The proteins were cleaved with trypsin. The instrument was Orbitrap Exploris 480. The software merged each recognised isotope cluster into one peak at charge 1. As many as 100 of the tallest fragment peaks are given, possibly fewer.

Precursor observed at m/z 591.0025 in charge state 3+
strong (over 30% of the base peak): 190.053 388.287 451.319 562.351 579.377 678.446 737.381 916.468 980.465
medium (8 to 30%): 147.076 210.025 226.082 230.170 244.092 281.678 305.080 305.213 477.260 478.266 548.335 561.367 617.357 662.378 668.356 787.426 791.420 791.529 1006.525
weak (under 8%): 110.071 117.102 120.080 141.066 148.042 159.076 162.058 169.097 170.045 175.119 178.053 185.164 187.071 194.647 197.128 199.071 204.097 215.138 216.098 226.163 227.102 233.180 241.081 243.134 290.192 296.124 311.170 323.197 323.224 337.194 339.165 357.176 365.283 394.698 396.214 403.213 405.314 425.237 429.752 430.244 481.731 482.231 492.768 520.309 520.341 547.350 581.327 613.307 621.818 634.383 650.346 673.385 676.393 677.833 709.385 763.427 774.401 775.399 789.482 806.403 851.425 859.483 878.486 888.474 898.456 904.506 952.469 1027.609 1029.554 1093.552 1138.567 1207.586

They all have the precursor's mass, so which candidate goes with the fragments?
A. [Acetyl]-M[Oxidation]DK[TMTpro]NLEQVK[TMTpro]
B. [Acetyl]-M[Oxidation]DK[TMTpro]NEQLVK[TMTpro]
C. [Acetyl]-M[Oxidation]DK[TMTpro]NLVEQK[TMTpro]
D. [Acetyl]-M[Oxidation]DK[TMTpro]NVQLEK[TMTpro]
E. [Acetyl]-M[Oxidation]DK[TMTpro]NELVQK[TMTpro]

Answer E: [Acetyl]-M[Oxidation]DK[TMTpro]NELVQK[TMTpro]. Matched b and y ions per candidate: 8 for A, 8 for B, 8 for C, 6 for D and 12 for E.

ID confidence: 0.99
Peak assignments:
* 162.058 = a1
* 190.053 = b1
* 215.138 = int EL-CO
* 216.098 = int NE-CO
* 226.082 = int NE-H2O
* 226.163 = y1^2
* 241.081 = b2-CH4SO
* 243.134 = int EL
* 244.092 = int NE
* 281.678 = y2-NH3^2
* 290.192 = y2^2
* 305.080 = b2
* 305.213 = cleaved tag
* 339.165 = int NEL-H2O
* 357.176 = int NEL
* 451.319 = y1
* 481.731 = b5-H2O^2
* 520.341 = int DK[TMTpro]-CO
* 547.350 = int K[TMTpro]N
* 548.335 = int DK[TMTpro]
* 561.367 = y2-H2O
* 562.351 = y2-NH3
* 579.377 = y2
* 662.378 = int DK[TMTpro]N
* 673.385 = b3-CH4SO
* 676.393 = int K[TMTpro]NE
* 678.446 = y3
* 709.385 = a3
* 737.381 = b3
* 787.426 = b4-CH4SO
* 789.482 = int K[TMTpro]NEL
* 791.420 = int DK[TMTpro]NE
* 791.529 = y4
* 851.425 = b4
* 916.468 = b5-CH4SO
* 952.469 = a5
* 980.465 = b5
* 1029.554 = b6-CH4SO
* 1093.552 = b6